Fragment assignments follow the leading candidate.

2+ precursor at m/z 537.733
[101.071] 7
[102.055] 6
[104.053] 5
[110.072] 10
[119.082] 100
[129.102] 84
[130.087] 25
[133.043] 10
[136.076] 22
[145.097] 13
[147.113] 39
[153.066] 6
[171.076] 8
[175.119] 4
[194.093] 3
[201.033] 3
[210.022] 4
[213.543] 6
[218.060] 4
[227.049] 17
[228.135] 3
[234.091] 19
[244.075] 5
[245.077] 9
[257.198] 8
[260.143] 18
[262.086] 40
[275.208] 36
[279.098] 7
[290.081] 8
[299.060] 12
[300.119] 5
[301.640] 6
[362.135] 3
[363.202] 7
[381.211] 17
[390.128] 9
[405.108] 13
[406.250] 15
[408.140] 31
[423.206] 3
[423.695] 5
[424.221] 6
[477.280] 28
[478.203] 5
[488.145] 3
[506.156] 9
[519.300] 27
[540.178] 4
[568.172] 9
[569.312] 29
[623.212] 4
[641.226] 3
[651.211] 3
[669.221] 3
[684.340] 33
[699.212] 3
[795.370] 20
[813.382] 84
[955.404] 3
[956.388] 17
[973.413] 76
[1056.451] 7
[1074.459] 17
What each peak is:
147.11 → y1
275.21 → y2
406.25 → y3
569.31 → y4
684.34 → y5
813.38 → y6
973.41 → y7
262.09 → b2
506.16 → b4
669.22 → b5
129.10 → y1-H2O
130.09 → y1-NH3
257.20 → y2-H2O
795.37 → y6-H2O
955.40 → y7-H2O
956.39 → y7-NH3
478.20 → y7-H2O^2+
244.08 → b2-H2O
488.15 → b4-H2O
651.21 → b5-H2O
234.09 → a2
641.23 → a5
1074.46 → prec
245.08 → internal ED
260.14 → internal MK
279.10 → internal DY
290.08 → internal C(cam)E
390.13 → internal EDY-H2O
405.11 → internal C(cam)ED
408.14 → internal EDY
423.21 → internal YMK
568.17 → internal C(cam)EDY
102.06 → E immonium
104.05 → M immonium
133.04 → C(cam) immonium
136.08 → Y immonium
Proposed sequence: TC(cam)EDYMKK, probability 99%
PTMs: carbamidomethylation on C2; Calculated monoisotopic mass: 1073.4522 Da; Intensity explained: 69%

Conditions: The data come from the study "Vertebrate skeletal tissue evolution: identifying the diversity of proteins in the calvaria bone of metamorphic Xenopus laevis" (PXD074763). The biological source of the sample is Xenopus laevis. The study characterises the protein composition of calvaria (frontoparietal) bone from metamorphic Xenopus laevis tadpoles, to compare variation between sister proteins produced by gene duplication. Bone matrix proteins were extracted sequentially with guanidine (E1) and then EDTA (E2) and analysed by shotgun proteomics. Stage NF60 calvaria cleaned with collagenase/trypsin and dried, chondroitinase-treated, then extracted sequentially with 4 M guanidine (E1) and 0.5 M EDTA (E2). SP3 cleanup and trypsin digestion, reversed-phase nanoLC on UltiMate 3000 with Q Exactive HF-X, HCD. Sample conditions: material: calvaria bone (frontoparietal); time: stage NF60 (metamorphic tadpole). Digest: trypsin. Spectrometer: Q Exactive HF-X. Processing: isotope clusters collapsed and converted to charge 1; other peaks left as measured.